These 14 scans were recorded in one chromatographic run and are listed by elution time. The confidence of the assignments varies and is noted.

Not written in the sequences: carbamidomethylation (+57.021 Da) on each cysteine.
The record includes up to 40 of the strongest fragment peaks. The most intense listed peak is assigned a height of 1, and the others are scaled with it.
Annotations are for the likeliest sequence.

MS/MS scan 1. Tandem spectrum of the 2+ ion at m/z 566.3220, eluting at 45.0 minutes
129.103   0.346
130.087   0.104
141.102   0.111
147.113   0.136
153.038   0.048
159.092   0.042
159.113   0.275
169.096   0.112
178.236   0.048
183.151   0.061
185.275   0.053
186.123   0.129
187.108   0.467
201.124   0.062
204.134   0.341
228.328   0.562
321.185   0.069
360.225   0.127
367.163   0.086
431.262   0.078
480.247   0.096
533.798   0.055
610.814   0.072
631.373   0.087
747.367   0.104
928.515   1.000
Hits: unknown

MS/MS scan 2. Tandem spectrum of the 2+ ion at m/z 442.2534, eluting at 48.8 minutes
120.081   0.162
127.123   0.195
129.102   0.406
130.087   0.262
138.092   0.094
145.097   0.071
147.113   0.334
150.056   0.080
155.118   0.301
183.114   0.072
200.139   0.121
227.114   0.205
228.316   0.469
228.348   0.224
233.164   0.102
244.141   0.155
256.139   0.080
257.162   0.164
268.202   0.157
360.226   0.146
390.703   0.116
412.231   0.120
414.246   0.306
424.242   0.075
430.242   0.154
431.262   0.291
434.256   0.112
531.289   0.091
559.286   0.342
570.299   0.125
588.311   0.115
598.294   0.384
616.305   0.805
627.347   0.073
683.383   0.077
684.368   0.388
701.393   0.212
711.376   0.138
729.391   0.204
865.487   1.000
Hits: unknown

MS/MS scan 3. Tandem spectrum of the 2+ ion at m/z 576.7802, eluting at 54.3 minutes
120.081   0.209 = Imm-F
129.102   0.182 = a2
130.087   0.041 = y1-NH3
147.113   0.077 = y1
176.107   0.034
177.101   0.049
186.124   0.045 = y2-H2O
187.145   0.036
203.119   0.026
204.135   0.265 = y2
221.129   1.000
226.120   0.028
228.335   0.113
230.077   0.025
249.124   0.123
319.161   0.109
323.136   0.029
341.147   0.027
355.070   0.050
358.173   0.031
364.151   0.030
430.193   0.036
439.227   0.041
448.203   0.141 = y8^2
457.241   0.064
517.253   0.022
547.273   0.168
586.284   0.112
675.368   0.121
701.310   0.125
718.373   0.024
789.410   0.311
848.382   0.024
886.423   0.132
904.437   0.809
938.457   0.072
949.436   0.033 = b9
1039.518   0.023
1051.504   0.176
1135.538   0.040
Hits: {"VGTATEEFNGK": "40%"}

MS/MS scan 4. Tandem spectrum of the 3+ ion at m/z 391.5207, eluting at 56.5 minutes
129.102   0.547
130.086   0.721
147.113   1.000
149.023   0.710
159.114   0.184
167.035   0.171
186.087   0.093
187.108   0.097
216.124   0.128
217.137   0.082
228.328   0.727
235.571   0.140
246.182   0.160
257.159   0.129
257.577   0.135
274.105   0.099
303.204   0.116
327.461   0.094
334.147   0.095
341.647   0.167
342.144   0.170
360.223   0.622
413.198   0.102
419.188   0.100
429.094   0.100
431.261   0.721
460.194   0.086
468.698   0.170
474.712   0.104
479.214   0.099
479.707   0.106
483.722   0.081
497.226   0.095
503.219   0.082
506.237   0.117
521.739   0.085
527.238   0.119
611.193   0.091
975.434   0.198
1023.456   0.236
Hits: none found

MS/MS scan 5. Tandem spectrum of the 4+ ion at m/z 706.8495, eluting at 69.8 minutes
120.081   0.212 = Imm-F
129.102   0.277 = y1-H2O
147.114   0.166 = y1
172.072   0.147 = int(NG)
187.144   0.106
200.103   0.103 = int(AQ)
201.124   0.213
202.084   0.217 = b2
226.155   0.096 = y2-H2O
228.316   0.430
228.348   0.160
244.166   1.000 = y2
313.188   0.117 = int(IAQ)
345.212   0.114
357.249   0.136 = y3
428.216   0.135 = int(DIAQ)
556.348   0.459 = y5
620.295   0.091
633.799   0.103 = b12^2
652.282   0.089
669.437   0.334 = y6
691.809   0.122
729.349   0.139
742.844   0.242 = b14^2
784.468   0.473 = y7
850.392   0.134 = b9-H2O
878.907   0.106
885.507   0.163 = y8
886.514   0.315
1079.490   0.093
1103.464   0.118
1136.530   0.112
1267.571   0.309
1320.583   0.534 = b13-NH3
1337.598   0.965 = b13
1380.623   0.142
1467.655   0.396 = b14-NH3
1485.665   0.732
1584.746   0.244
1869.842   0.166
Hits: {"SNGNTSGHIHNFAFVNGNATDIAQIPK": "90%"}
Modifications: none
Calculated mass: 2823.3689 Da
Bond coverage: 11 of 26
Species: Kingella kingae
Residues whose order the peaks leave open: S1-N2, G3-F12, V15-A19, A23-Q24

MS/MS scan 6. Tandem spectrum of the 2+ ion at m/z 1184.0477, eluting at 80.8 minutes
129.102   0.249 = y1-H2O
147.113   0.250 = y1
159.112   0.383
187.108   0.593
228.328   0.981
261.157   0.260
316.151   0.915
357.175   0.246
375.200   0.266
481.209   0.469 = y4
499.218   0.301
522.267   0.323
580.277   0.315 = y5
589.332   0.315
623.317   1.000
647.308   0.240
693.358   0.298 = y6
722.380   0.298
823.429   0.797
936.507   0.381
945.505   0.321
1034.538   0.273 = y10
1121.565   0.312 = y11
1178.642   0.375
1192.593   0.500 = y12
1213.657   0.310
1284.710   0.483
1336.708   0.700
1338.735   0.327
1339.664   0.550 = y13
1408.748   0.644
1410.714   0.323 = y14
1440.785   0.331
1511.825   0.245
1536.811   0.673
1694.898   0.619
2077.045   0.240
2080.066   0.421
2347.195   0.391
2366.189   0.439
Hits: {"ADNDADLNQAFASGGNIIVSSCK": "90%"}
Modifications: only the fixed ones
Calculated mass: 2366.0809 Da
Bond coverage: 9 of 22
Species: Kingella kingae
Residues whose order the peaks leave open: A1-Q9, G14-I17, S20-C22

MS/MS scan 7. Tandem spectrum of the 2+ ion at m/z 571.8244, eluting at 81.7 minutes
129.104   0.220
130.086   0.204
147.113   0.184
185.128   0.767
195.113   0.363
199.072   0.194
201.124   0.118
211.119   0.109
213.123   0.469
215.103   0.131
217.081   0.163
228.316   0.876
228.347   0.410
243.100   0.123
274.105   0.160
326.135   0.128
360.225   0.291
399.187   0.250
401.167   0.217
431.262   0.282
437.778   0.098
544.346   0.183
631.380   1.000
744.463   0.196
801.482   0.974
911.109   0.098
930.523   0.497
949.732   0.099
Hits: no peptide assigned

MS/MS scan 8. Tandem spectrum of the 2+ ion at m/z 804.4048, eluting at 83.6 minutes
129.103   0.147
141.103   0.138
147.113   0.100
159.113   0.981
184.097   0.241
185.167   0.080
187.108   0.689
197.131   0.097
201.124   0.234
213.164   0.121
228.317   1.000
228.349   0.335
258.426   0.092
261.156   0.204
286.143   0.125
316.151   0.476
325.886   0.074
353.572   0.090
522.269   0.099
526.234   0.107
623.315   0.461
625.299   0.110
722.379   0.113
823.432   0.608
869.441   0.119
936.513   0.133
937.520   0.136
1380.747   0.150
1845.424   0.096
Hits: no peptide assigned

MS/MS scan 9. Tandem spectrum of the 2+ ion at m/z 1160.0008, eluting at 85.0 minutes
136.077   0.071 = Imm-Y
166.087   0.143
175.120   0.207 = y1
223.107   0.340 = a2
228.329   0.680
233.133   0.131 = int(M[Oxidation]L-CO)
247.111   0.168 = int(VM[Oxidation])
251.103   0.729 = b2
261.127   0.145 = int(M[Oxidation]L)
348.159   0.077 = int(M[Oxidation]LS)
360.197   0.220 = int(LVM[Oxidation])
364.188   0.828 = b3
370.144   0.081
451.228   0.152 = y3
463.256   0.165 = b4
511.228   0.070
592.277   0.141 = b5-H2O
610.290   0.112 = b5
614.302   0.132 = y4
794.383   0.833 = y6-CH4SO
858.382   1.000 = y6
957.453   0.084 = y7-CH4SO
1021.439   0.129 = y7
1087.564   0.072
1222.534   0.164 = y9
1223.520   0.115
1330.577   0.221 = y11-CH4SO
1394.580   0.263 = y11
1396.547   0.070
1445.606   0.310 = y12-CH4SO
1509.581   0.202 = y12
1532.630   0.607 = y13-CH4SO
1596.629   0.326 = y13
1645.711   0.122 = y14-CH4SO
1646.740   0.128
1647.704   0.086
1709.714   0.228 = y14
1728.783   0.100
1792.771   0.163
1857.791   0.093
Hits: {"SYLVM[Oxidation]LSDGDSNYPM[Oxidation]YFER": "99%"}
Modifications: oxidation on M5 and oxidation on M15
Calculated mass: 2317.9871 Da
Bond coverage: 13 of 18
Species: Kingella kingae
Residues whose order the peaks leave open: S1-Y2, G9-D10, S11-N12, P14-M15, F17-E18

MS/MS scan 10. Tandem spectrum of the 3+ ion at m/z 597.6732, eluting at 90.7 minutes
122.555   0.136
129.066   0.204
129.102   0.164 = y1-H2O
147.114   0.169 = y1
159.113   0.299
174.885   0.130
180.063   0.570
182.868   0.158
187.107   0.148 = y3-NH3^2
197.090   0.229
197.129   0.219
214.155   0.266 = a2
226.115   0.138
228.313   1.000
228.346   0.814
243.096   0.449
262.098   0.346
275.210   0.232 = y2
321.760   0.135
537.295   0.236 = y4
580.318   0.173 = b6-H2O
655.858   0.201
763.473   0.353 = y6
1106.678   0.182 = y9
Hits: {"QIAGLDSPFVLLFDKK": "90%"}
Modifications: none
Calculated mass: 1789.9978 Da
Bond coverage: 5 of 15
Residues whose order the peaks leave open: Q1-S7, P8-V10, F13-D14

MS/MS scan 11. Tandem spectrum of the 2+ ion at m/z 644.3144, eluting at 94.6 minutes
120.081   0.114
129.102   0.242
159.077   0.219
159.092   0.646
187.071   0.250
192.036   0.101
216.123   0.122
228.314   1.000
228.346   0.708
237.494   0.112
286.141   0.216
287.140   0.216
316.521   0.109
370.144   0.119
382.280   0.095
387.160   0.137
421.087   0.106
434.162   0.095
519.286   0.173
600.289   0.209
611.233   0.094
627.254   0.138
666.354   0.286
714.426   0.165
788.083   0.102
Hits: none found

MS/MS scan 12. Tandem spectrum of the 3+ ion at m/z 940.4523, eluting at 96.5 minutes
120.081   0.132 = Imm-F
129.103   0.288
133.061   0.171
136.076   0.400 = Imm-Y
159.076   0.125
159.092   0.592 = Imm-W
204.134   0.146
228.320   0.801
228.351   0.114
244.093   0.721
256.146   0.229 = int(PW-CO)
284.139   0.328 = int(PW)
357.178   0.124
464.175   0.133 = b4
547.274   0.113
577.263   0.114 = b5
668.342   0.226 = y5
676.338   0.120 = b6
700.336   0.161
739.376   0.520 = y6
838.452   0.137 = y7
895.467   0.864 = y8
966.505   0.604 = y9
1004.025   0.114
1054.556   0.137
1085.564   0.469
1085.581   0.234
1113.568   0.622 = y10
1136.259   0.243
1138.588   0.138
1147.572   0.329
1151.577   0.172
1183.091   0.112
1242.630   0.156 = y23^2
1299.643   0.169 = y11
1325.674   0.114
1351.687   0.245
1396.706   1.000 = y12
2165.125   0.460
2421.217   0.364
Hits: {"DGYQIVAQAGYDAAPWFAGVAYQTTR": "90%"}
Modifications: none
Calculated mass: 2818.3351 Da
Bond coverage: 12 of 25
Species: Kingella kingae
Residues whose order the peaks leave open: D1-Y3, A7-A14, Y22-R26

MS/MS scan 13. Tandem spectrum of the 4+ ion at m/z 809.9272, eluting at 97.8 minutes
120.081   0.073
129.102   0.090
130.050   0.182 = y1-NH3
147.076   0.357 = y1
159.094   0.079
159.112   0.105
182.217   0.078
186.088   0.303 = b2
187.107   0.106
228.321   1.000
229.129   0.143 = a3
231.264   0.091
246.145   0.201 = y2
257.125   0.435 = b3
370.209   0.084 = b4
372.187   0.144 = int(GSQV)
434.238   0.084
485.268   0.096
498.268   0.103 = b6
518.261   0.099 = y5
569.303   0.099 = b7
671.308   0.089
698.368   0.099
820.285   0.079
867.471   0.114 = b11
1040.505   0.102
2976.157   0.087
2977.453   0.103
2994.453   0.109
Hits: {"NAAIGAAAGAVAGNLLGGDTGSTLGGAALGGVIGSQVQ": "60%"}

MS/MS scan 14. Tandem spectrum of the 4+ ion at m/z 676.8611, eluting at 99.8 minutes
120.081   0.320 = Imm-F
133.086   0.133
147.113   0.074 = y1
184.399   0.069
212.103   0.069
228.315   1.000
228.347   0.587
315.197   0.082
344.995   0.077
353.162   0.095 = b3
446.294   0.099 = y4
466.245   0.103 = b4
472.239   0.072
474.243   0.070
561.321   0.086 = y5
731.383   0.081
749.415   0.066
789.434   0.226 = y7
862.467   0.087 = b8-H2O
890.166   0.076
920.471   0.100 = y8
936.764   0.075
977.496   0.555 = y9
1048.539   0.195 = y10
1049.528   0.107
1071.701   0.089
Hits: {"TNHILSTLSSFLGTALAGMDLDSLVK": "90%"}
Modifications: none
Calculated mass: 2703.4153 Da
Bond coverage: 9 of 25
Residues whose order the peaks leave open: T1-H3, L5-L16, D20-L21, S23-V25

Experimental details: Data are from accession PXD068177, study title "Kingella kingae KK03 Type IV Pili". Sample: Kingella kingae PYKK081. Digestion protease: trypsin. The instrument was Orbitrap Exploris 480.